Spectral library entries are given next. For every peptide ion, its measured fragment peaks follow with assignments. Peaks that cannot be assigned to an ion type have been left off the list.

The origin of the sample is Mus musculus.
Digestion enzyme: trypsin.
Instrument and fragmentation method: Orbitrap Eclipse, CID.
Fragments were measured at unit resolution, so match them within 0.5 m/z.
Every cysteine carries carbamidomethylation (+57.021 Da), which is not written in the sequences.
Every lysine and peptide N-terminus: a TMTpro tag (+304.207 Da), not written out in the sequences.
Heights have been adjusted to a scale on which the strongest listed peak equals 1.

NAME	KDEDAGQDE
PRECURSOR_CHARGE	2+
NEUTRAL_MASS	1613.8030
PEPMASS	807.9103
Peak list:
mz: 734.4; rel: 1.000; label: b8++ | mz: 548.9; rel: 0.515; label: b4++ | mz: 676.9; rel: 0.310; label: b7++ | mz: 799.1; rel: 0.141; label: parent-H2O++ | mz: 852.5; rel: 0.135; label: b2 | mz: 1096.5; rel: 0.121; label: b4 | mz: 584.3; rel: 0.112; label: b5++ | mz: 612.9; rel: 0.079; label: b6++
mz: 737.5; rel: 0.039; label: b1 | mz: 763.3; rel: 0.038; label: y7 | mz: 981.6; rel: 0.034; label: b3 | mz: 1224.6; rel: 0.026; label: b6 | mz: 519.2; rel: 0.020; label: y5 | mz: 1167.7; rel: 0.019; label: b5
$$$$
Estimated confidence: confident, 99%